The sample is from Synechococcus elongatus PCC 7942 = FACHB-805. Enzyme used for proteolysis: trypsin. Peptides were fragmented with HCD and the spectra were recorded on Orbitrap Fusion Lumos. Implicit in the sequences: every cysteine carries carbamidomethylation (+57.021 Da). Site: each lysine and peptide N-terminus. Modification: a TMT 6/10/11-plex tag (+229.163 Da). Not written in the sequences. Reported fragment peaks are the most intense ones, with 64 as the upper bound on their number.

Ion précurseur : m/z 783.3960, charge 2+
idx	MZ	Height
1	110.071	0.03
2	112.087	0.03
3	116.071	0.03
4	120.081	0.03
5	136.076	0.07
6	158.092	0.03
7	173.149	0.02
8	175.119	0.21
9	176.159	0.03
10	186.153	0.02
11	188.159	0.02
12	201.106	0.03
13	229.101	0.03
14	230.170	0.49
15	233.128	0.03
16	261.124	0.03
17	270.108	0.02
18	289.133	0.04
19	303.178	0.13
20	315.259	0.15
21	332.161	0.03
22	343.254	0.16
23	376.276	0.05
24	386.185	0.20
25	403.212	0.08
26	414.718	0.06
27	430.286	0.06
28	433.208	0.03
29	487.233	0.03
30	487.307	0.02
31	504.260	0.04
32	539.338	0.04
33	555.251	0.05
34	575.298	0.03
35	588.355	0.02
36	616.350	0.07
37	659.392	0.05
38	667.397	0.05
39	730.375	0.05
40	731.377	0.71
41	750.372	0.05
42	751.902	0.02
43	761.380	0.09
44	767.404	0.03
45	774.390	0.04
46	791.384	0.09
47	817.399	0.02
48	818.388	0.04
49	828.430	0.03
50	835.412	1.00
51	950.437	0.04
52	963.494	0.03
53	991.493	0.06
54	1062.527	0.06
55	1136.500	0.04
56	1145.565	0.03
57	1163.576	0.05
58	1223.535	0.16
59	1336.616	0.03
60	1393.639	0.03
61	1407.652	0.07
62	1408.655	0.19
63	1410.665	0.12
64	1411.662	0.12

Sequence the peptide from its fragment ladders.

Precursor m/z 783.3960, charge 2+, neutral mass 1564.777 Da.

y series read C-terminus first; origin at water plus a proton (19.018):
y1 175.119: +156.101 = R
y3 403.212: +228.093 = a mass that would fit D + L/I, or E + V, or M + P, or N + N
y4 504.260: +101.048 = T
y5 575.298: +71.038 = A
y7 835.412: +260.114 = a mass that would fit L/I + M(+15.99), or P + Y
y8 950.437: +115.025 = D
y(n) 1136.500: +186.063 = a mass that would fit W, or A + D, or E + G
y(n) 1223.535: +87.035 = S
Between the last y ion and the whole peptide (MH+): 342.25 = L/I with the terminal +229.16

b ladder from the N-terminus, baseline proton = 1.007:
b1 343.254: +342.247 = L/I with the terminal +229.16
b2 430.286: +87.032 = S
b3 487.307: +57.021 = G
b4 616.350: +129.043 = E
b5 731.377: +115.027 = D
b6 828.430: +97.053 = P
b7 991.493: +163.063 = Y
b8 1062.527: +71.034 = A
b9 1163.576: +101.049 = T
What remains between the final b ion and the whole peptide (MH+, less water)? 384.20 = residues not identified by this step

Sequence with mass gaps: LSGEDPYAT[gap 228.093]R. L = Leu or Ile.

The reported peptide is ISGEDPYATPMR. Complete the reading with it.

228.093 Da is PM, whose residues add up to 228.093.
Whole peptide: calculated 1564.776 Da, measured 1564.777.

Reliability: 99%
Peak identities: y1 175.119, y3 403.212, y4 504.260, y5 575.298, y7 835.412, y8 950.437, y10 1136.500, y11 1223.535, b1 343.254, b2 430.286, b3 487.307, b4 616.350, b5 731.377, b6 828.430, b7 991.493, b8 1062.527, b9 1163.576, y1-NH3 158.092, y2-NH3 289.133, y3-NH3 386.185, y4-NH3 487.233, y7-H2O 817.399, y7-NH3 818.388, b9-H2O 1145.565, a1 315.259, a4 588.355, a7 963.494, prec-H2O^2+ 774.390, PM-CO internal 201.106, PM internal 229.101, PY-CO internal 233.128, PY internal 261.124, PYA internal 332.161, PYAT internal 433.208, imm(R-NH3) 112.087, imm(Y) 136.076, whole tag 230.170